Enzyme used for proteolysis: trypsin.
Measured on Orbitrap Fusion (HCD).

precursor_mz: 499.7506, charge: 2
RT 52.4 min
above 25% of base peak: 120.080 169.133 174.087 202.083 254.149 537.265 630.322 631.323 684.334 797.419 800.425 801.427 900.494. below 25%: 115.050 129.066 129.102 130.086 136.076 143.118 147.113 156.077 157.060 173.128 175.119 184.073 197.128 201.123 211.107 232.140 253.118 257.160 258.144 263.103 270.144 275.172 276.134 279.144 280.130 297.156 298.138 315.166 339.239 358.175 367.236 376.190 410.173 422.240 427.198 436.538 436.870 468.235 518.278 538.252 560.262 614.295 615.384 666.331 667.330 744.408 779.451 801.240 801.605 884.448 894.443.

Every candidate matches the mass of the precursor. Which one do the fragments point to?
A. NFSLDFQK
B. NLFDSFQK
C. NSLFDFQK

Result: C, NSLFDFQK.

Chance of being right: 0.99
Marked peaks: 120.080: immonium F, 129.102: y1-H2O+, 130.086: y1-NH3+, 147.113: y1+, 174.087: a2+, 184.073: b2-H2O+, 202.083: b2+, 257.160: y2-H2O+, 258.144: y2-NH3+, 275.172: y2+, 297.156: b3-H2O+, 298.138: b3-NH3+, 315.166: b3+, 376.190: int LFD, 410.173: int FDF, 422.240: y3+, 537.265: y4+, 666.331: y5-H2O+, 684.334: y5+, 797.419: y6+, 884.448: y7+